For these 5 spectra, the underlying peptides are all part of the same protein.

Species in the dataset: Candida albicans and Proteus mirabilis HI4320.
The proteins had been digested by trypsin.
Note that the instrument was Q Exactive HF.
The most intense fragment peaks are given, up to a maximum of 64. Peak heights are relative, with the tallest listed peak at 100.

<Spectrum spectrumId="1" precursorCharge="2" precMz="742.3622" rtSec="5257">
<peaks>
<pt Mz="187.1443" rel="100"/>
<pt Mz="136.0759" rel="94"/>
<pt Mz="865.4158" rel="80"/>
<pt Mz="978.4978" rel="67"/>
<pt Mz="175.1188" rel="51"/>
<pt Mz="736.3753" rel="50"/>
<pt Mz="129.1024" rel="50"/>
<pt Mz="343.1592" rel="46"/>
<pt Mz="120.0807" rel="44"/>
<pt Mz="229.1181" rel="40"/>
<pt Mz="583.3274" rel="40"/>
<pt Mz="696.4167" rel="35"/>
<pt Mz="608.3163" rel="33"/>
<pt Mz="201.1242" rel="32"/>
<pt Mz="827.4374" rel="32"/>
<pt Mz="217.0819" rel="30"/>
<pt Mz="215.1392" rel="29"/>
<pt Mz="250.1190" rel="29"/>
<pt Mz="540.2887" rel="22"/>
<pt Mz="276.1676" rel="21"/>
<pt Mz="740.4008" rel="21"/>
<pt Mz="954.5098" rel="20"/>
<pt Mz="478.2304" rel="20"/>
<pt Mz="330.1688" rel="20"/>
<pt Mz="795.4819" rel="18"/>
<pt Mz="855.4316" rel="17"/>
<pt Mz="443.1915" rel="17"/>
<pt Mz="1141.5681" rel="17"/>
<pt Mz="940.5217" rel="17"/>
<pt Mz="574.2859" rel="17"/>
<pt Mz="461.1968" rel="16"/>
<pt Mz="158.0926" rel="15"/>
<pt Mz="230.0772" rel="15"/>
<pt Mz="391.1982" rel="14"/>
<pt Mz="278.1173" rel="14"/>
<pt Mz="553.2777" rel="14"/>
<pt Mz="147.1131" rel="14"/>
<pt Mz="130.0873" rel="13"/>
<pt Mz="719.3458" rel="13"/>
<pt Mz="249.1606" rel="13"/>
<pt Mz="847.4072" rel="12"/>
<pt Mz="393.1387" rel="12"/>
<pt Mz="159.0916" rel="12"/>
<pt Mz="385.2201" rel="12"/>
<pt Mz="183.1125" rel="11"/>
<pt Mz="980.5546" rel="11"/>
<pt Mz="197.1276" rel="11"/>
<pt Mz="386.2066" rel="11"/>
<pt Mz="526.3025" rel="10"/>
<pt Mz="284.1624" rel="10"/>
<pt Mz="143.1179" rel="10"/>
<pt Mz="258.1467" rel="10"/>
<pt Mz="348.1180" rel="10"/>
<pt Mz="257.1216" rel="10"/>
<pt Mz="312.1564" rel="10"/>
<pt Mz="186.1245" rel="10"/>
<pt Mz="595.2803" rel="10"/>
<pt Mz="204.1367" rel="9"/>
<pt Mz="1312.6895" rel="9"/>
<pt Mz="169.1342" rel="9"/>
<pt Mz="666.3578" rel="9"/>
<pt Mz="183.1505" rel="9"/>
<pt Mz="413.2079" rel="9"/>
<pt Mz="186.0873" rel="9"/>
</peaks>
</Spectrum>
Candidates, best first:
  LDNYLEQFNATR, 0.99
Identified fragments:
imm. F	120.08
imm. Y	136.08
y1-NH3	158.09
y1	175.12
int. NA	186.09
a2	201.12
b2	229.12
int. DN	230.08
y2	276.17
b3	343.16
int. NYL	391.20
int. DNY	393.14
y5	608.32
y6-NH3	719.35
y6	736.38
y7-H2O	847.41
y7	865.42
y8	978.50
y9	1141.57
Probable co-eluting peptide: LFVTHGAEVYEGQVIGIHTR, charge 3, m/z 742.73; its peaks: y5 583.33, y6 696.42, y7 795.48, b8 855.43, b9 954.51

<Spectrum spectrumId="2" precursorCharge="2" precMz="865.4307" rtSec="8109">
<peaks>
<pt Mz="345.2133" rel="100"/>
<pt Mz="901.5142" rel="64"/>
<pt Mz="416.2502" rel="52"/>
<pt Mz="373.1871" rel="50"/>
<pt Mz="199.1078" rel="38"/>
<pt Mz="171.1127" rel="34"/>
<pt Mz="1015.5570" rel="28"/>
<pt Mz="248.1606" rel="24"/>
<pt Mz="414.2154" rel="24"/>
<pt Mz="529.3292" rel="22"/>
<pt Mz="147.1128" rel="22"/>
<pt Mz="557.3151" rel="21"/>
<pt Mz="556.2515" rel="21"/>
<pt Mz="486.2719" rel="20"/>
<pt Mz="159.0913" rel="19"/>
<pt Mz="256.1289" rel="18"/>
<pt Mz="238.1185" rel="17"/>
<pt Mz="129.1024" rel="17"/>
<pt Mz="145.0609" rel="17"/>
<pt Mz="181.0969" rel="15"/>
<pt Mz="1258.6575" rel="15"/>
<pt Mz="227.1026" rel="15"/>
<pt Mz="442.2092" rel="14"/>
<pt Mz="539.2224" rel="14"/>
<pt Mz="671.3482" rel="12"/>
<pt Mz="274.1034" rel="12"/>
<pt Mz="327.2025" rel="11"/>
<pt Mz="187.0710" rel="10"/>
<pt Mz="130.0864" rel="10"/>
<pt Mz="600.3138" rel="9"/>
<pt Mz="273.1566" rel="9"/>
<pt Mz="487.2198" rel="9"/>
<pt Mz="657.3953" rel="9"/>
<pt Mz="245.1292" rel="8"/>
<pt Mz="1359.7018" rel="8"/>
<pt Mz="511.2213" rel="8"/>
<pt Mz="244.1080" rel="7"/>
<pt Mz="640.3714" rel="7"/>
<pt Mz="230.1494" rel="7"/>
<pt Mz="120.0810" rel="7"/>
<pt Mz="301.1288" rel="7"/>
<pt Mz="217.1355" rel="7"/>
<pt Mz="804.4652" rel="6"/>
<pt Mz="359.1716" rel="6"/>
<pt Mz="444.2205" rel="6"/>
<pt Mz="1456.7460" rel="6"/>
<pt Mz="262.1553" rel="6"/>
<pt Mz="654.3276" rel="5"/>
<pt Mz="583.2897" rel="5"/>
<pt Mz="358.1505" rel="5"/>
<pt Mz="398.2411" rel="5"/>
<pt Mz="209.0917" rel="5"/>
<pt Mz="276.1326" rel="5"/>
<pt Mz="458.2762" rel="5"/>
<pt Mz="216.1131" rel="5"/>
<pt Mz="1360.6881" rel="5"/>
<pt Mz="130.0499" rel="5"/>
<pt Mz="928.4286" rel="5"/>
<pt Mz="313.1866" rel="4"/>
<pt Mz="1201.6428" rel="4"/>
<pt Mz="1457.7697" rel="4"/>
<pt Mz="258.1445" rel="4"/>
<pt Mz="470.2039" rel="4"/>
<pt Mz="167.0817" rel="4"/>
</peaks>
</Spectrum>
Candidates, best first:
  SGEPTGWNPFQLAPTK, 0.99
Identified fragments:
imm. F	120.08
y1-H2O	129.10
y1-NH3	130.09
b2	145.06
y1	147.11
imm. W	159.09
int. PT-CO	171.11
int. PT-H2O	181.10
int. GE	187.07
int. PT	199.11
int. EP-H2O	209.09
int. GW-CO	216.11
int. PF-CO	217.14
int. EP	227.10
y2-H2O	230.15
int. PTG-H2O	238.12
int. GW	244.11
int. PF	245.13
y2	248.16
int. PTG	256.13
b3	274.10
int. FQ	276.13
int. WN	301.13
int. QLA	313.19
y3-H2O	327.20
y3	345.21
int. GWN	358.15
int. NPF	359.17
int. PFQ	373.19
y4-H2O	398.24
y4	416.25
int. PTGW	442.21
int. PFQL	486.27
y5	529.33
int. PTGWN	556.25
y6-NH3	640.37
y6	657.40
y12-H2O²⁺	671.35
y7	804.47
y8	901.51
y9	1015.56
y10	1201.64
y11	1258.66
y12	1359.70
y13	1456.75

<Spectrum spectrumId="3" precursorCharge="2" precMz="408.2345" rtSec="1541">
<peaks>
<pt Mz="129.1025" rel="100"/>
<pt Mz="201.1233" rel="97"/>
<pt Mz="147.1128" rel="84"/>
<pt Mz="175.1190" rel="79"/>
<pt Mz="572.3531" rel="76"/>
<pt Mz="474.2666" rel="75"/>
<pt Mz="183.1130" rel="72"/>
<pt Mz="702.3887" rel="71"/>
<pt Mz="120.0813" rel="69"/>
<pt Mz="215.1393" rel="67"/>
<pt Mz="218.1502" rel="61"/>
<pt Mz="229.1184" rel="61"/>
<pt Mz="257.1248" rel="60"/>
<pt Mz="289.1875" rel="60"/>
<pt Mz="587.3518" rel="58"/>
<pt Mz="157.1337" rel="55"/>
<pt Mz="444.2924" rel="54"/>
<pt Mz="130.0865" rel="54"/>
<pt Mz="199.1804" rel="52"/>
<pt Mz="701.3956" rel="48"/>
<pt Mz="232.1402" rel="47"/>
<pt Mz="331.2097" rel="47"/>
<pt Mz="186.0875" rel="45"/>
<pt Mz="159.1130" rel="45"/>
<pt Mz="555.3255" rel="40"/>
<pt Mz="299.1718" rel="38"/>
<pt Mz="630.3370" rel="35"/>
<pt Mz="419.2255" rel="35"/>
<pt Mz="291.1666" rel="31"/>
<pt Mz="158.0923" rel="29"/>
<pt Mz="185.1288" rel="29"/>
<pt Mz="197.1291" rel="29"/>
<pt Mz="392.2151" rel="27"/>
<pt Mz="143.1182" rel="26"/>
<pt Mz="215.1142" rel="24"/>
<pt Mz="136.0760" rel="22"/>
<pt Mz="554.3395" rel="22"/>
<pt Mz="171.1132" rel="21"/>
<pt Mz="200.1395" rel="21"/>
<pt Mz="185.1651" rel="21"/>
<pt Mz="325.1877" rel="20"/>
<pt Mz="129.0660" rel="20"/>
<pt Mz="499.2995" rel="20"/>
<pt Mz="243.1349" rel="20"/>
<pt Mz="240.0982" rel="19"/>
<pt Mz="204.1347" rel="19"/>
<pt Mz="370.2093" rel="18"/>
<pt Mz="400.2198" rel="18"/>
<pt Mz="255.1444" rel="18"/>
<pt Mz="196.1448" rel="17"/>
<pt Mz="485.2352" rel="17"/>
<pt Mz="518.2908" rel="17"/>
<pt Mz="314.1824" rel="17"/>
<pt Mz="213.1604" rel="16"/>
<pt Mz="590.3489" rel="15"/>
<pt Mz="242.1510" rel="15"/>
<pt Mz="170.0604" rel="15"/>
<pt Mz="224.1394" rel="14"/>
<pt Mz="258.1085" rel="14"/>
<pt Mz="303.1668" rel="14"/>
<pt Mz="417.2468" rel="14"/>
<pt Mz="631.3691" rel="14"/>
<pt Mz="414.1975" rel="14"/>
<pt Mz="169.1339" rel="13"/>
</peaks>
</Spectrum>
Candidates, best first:
  LDLGQAAK, 0.99
Identified fragments:
y1-H2O	129.10
y1-NH3	130.09
y1	147.11
y2-H2O	200.14
a2	201.12
y2	218.15
b2	229.12
int. GQA	257.12
y3	289.19
int. LGQ	299.17
int. LGQA	370.21
y4-NH3	400.22
int. DLGQ	414.20
y4	417.25
y5	474.27
y6	587.35

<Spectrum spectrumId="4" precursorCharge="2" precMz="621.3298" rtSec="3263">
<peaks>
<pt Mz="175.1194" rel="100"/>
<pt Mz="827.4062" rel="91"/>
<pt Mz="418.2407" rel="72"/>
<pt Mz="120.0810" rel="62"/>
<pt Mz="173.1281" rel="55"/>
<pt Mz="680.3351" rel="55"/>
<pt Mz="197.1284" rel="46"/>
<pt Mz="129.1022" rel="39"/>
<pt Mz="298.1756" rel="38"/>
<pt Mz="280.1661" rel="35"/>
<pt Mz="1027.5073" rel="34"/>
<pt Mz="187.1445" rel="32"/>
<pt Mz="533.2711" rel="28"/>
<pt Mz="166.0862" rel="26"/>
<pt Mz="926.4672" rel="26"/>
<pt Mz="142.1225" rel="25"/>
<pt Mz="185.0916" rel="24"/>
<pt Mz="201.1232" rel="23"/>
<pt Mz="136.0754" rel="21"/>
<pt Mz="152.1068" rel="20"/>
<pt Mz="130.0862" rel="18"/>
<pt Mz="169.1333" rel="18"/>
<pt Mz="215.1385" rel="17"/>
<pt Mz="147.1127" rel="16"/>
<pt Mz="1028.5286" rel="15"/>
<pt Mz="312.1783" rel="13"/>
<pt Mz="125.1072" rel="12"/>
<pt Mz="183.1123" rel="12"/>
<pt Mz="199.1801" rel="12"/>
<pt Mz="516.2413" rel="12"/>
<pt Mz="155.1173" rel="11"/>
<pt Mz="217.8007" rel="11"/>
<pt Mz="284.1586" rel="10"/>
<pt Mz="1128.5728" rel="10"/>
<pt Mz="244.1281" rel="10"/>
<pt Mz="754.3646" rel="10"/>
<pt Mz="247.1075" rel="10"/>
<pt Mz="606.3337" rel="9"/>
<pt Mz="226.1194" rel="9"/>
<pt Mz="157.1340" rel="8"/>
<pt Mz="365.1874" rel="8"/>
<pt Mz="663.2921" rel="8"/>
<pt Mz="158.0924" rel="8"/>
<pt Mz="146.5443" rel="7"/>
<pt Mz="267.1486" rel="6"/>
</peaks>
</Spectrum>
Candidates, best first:
  LTTVFFDKDR, 0.99
Identified fragments:
imm. F	120.08
y1-NH3	158.09
int. TV-CO	173.13
y1	175.12
int. TV-H2O	183.11
a2	187.14
b2-H2O	197.13
int. TV	201.12
b2	215.14
int. DK	244.13
b3-H2O	298.18
y3	418.24
y4-NH3	516.24
y4	533.27
y5	680.34
y6	827.41
y7	926.47
y8	1027.51
y9	1128.57

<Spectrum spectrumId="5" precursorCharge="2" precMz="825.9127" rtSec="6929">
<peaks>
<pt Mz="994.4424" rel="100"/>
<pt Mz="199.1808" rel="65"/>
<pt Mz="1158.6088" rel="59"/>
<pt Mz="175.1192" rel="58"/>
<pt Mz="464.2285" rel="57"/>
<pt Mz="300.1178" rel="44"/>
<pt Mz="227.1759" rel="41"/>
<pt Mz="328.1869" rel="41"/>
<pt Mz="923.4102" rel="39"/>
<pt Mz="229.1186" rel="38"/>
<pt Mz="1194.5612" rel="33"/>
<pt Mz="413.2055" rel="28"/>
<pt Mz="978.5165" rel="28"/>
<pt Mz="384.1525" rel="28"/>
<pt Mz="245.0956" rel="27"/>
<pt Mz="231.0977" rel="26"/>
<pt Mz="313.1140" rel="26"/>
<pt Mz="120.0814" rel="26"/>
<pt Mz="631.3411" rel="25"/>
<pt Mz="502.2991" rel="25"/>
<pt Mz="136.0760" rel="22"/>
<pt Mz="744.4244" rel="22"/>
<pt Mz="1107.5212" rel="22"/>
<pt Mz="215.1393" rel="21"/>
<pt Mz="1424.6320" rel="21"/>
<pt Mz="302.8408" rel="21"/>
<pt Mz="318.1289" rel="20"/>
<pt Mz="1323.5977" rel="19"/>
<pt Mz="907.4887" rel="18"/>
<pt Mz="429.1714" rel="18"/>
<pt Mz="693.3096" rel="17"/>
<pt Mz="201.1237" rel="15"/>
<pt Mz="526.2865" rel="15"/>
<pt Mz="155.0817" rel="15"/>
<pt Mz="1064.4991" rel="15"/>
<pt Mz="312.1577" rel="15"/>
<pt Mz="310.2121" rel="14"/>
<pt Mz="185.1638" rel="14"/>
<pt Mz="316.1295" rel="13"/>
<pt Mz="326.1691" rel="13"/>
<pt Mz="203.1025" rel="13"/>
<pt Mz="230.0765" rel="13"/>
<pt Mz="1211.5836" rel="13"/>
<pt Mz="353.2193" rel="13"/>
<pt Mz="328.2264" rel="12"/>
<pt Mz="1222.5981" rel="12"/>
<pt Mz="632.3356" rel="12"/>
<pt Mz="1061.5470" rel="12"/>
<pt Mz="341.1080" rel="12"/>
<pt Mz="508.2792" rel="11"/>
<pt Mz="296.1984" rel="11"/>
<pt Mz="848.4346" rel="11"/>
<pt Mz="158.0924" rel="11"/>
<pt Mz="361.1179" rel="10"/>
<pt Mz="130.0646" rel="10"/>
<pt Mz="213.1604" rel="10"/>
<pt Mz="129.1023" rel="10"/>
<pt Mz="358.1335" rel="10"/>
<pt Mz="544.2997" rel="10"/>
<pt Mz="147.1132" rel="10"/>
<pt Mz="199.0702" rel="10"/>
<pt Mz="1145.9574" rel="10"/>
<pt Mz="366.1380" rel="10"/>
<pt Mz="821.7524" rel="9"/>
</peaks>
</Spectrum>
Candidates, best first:
  ILTESIAVMNDMTGR, 0.99
Identified fragments:
y1-NH3	158.09
y1	175.12
a2	199.18
b2	227.18
int. TES-H2O	300.12
b3-H2O	310.21
int. TES	318.13
b3	328.23
int. MND	361.12
y4	464.23
b5-H2O	526.29
b5	544.30
y6	693.31
y8	923.41
y9	994.44
y10	1107.52
y11	1194.56
y12	1323.60
y13	1424.63

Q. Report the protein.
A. Conjugal transfer protein (pilX4, B1VJ47, Proteus mirabilis).

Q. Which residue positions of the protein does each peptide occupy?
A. ILTESIAVMNDMTGR (251-265), LDNYLEQFNATR (266-277), LTTVFFDKDR (584-593), SGEPTGWNPFQLAPTK (611-626), LDLGQAAK (876-883).

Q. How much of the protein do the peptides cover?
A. In residues: 61 of 924, or 7%.